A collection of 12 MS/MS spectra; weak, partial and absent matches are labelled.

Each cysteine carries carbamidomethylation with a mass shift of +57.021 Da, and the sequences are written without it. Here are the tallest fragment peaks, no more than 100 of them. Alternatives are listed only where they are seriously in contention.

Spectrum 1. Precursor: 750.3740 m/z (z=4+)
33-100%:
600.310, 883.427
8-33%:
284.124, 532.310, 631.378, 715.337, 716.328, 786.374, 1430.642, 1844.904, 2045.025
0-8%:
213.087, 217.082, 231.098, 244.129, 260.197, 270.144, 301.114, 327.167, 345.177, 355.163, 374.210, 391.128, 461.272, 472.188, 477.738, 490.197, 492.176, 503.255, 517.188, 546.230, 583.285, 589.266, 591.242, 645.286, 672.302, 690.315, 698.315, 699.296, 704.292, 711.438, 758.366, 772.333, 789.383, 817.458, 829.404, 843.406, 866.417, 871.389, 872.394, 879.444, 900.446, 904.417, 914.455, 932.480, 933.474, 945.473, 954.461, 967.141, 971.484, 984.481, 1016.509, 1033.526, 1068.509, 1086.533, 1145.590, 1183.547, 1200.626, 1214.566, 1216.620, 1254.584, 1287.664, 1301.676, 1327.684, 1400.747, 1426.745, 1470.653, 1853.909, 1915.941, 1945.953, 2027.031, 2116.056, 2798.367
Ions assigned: 374.210 y3 +QAR | 503.255 y4 +E | 600.310 y5 +P | 715.337 y6 +D | 786.374 y7 +A | 883.427 y8 +P | 954.461 y9 +A | 477.738 y9(2+) | 1183.547 y11 +ND | 1254.584 y12 +A | 1470.653 y14 +TD | 1853.909 y18 | 2798.367 y27 | 933.474 y27(3+) | 967.141 y28(3+) +T | 345.177 b4 | 591.242 b6 +MD | 690.315 b7 +V | 789.383 b8 +V | 904.417 b9 +D | 1145.590 b11 +KI | 1216.620 b12 +A | 1287.664 b13 +A | 1400.747 b14 +L | 2045.025 b20 | 2116.056 b21 +A | 583.285 y5-17 | 698.315 y6-17 | 270.144 b3-18 | 327.167 b4-18 | 672.302 b7-18 | 2027.031 b20-18 | 213.087 internal DP | 217.082 internal TD | 244.129 internal DK | 284.124 internal DAP | 301.114 internal DAN | 355.163 internal PEQ | 391.128 internal SGMD
Proposed peptides:
1) VTSGMDVVDKIAALKTDANDAPADPEQAR | 98%
Mods: none
Chemical formula: C125H208N36O47S
Precursor error: -1.5 ppm

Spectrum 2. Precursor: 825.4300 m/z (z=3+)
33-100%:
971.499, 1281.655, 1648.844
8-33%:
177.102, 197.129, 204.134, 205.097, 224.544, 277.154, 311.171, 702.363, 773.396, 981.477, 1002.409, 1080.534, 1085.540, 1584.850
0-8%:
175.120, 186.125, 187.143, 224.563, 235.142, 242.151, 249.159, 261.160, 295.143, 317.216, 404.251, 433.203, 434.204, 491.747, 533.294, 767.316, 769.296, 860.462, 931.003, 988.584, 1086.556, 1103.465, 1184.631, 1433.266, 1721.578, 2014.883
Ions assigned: 175.120 y1 +R | 702.363 y6 | 773.396 y7 +A | 971.499 y9 +PT | 1085.540 y10 +N | 1281.655 y12 +PV | 277.154 b2 +YL | 981.477 b8 | 1080.534 b9 +V | 249.159 a2 | 197.129 internal PV | 311.171 internal PVN | 434.204 internal GYNV
Proposed peptides:
1) YLIEQGYNVIPVNPTAPEIMGR | 90%
Mods: none
Chemical formula: C112H176N28O33S
Precursor error: +0.3 ppm

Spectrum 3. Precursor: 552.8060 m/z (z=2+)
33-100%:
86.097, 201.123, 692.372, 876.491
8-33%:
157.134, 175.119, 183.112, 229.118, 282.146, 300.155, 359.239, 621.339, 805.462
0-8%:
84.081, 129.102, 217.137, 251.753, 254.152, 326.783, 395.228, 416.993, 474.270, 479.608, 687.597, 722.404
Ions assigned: 175.119 y1 +R | 359.239 y3 +AI | 474.270 y4 +D | 621.339 y5 +F | 692.372 y6 +A | 805.462 y7 +L | 876.491 y8 +A | 229.118 b2 +EV | 300.155 b3 +A | 282.146 b3-18 | 395.228 b4-18 | 201.123 a2 | 86.097 L/I immonium
Proposed peptides:
1) EVALAFDAIR | 99%
Mods: none
Chemical formula: C50H81N13O15
Precursor error: -0.1 ppm

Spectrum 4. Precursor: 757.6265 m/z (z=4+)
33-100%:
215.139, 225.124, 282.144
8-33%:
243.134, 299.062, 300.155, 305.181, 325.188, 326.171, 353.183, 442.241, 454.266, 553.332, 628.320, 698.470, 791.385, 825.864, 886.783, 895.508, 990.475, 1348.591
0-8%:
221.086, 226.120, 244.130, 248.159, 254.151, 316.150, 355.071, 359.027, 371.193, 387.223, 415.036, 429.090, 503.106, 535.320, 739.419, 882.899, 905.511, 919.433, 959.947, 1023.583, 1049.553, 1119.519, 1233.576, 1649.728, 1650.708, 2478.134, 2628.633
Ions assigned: 248.159 y2 +TK | 305.181 y3 +G | 442.241 y4 +H | 628.320 y5 +W | 791.385 y6 +Y | 919.433 y7 +Q | 990.475 y8 +A | 1119.519 y9 +E | 1233.576 y10 +N | 1348.591 y11 +D | 1649.728 y14 +SDV | 959.947 y17(2+) +GVI | 243.134 b2 +EI | 300.155 b3 +G | 371.193 b4 +A | 225.124 b2-18 | 282.144 b3-18 | 353.183 b4-18 | 905.511 b9-18 | 215.139 a2 | 226.120 internal GAP | 244.130 internal DK | 316.150 internal ISD | 326.171 internal PLD | 454.266 internal PLDK | 553.332 internal PLDKV
Proposed peptides:
1) EIGAPLDKVWGVISDVDNEAQYWHGTK | 99%
Mods: none
Chemical formula: C137H203N35O43
Precursor error: -0.2 ppm

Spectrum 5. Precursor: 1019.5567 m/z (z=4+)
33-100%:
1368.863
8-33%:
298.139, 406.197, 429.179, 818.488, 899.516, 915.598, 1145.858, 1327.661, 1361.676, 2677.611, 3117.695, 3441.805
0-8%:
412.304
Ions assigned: 915.598 y8 | 1368.863 y13 | 818.488 b8 | 1361.676 b13 | 298.139 internal PEA | 406.197 internal EYL | 429.179 internal PEAM
Proposed peptides:
1) VVLVVGHNPGMEEYLEILTGQPEAMPTAALAFVKLPIK | 60%

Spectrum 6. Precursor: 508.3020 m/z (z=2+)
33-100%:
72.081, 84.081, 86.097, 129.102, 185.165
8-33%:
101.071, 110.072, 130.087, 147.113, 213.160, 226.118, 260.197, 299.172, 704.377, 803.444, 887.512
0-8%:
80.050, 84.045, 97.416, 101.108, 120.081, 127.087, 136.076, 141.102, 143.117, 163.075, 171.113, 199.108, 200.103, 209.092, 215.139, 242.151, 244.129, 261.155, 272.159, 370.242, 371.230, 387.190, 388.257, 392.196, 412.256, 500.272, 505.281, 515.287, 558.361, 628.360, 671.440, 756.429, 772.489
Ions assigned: 147.113 y1 +K | 261.155 y2 +N | 392.196 y3 +M | 505.281 y4 +L | 704.377 y6 +AQ | 803.444 y7 +V | 213.160 b2 +VL | 129.102 y1-18 | 130.087 y1-17 | 244.129 y2-17 | 185.165 a2 | 143.117 internal VA-28 | 171.113 internal VA | 200.103 internal AQ | 242.151 internal QL | 299.172 internal VAQ | 412.256 internal LVAQ | 72.081 V immonium | 84.045 Q-17 immonium | 84.081 K-17 immonium | 86.097 L/I immonium | 101.071 Q immonium | 101.108 K immonium
Proposed peptides:
1) VLVAQLMNK | 99%
Mods: none
Chemical formula: C45H82N12O12S
Precursor error: -0.1 ppm

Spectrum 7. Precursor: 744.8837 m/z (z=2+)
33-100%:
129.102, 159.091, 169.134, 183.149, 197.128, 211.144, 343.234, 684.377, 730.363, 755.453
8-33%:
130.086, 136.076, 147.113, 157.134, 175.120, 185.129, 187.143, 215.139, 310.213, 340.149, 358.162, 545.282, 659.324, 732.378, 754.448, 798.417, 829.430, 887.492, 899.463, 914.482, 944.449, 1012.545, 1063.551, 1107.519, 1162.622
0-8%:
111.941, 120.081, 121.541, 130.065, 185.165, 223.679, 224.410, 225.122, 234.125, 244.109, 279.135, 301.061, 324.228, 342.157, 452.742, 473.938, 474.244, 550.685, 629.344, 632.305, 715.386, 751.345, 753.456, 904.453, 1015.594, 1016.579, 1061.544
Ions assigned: 175.120 y1 +R | 629.344 y5 | 914.482 y8 +GID | 1061.544 y9 +F | 185.129 b2 +AL | 632.305 b6 | 157.134 a2 | 120.081 F immonium
Proposed peptides:
1) ALDQFGIDHGLFR | 80%

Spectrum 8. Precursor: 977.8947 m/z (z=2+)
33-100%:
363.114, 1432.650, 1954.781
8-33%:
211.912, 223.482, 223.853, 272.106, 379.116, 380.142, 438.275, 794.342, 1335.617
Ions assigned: 1335.617 y10 | 1432.650 y11 +P | 363.114 b3 +MCA | 1954.781 p
Proposed peptides:
1) MCACPCHDNMYQLVR | 60%

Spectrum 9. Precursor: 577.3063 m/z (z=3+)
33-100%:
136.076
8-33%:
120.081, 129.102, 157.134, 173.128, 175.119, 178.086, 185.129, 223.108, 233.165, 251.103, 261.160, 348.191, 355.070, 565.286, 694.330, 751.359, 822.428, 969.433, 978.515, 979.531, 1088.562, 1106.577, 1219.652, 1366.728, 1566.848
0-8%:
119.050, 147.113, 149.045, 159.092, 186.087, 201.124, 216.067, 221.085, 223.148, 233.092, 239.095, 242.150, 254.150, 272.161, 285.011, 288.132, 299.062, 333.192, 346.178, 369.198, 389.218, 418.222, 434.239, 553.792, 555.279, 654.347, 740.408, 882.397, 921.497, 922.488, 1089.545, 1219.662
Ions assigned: 175.119 y1 +R | 418.222 y3 +GW | 565.286 y4 +F | 694.330 y5 +E | 822.428 y6 +K | 921.497 y7 +V | 978.515 y8 +G | 1106.577 y9 +Q | 553.792 y9(2+) | 1219.662 y10 +I | 1366.728 y11 +F | 740.408 y12(2+) +I | 1566.848 y13 +S | 251.103 b2 +YS | 1088.562 y9-18 | 1089.545 y9-17 | 233.092 b2-18 | 346.178 b3-18 | 223.108 a2 | 173.128 internal SI-28 | 186.087 internal QG | 201.124 internal SI | 233.165 internal IF-28 | 242.150 internal IQ | 261.160 internal IF | 348.191 internal SIF | 389.218 internal FIQ | 120.081 F immonium | 136.076 Y immonium | 159.092 W immonium
Proposed peptides:
1) YSIFIQGVKEFGWR | 99%
Mods: none
Chemical formula: C84H120N20O20
Precursor error: -1.0 ppm

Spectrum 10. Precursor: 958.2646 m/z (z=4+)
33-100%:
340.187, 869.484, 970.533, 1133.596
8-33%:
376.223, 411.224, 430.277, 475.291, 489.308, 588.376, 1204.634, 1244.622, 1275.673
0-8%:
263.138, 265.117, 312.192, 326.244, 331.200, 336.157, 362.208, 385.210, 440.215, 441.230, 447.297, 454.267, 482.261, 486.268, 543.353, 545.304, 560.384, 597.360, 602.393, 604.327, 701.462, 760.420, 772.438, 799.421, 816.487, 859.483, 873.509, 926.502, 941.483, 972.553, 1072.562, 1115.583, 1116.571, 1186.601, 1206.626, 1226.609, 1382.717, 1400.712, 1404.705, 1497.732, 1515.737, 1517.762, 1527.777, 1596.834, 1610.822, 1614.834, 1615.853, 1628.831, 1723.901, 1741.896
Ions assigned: 430.277 y4 | 545.304 y5 +D | 772.438 y7 +NL | 869.484 y8 +P | 970.533 y9 +T | 1133.596 y10 +Y | 1204.634 y11 +A | 1275.673 y12 +A | 1404.705 y13 +E | 1206.626 y34(3+) | 376.223 b3 +IVY | 475.291 b4 +V | 588.376 b5 +L | 701.462 b6 +L | 816.487 b7 +D | 873.509 b8 +G | 1115.583 y10-18 | 1116.571 y10-17 | 1596.834 y15-18 | 799.421 y15-17(2+) | 447.297 a4 | 560.384 a5 | 263.138 internal VY | 265.117 internal YT | 312.192 internal LTP | 326.244 internal VLL | 336.157 internal AYT | 340.187 internal PLE | 362.208 internal VYV | 385.210 internal LDGV | 411.224 internal PLEA | 440.215 internal PNLD | 482.261 internal PLEAA | 489.308 internal YVLL
Proposed peptides:
1) IVYVLLDGVGDLPHPALNDLTPLEAAYTPNLDALAR | 90%
Mods: none
Chemical formula: C175H277N43O53
Precursor error: -0.2 ppm

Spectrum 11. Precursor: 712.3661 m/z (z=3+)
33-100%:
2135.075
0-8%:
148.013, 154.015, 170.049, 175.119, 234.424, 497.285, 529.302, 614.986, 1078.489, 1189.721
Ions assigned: 175.119 y1 +R | 497.285 y4 +PPQ | 529.302 y8(2+) | 1078.489 b9 | 2135.075 p
Proposed peptides:
1) RVMQEFTGEIYQRPPQR | 60%

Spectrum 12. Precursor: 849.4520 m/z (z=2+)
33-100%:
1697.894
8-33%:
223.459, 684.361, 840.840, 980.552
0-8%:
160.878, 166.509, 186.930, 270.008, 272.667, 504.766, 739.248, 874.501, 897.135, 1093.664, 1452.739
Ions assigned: 684.361 b6 | 504.766 b9(2+) +PQV | 1452.739 b13 | 1697.894 p
Proposed peptides:
1) GGIRYHPQVTVDEVK | 60%

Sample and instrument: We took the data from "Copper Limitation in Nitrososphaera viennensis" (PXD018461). Biological source: Nitrososphaera viennensis EN76. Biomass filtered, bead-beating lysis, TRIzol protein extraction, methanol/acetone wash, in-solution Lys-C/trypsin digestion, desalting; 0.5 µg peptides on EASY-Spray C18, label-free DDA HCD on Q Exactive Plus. The proteins underwent trypsin digestion. Acquisition instrument: Q Exactive Plus. Multiply charged fragments may be listed at their singly charged m/z, since the data were charge-deconvoluted.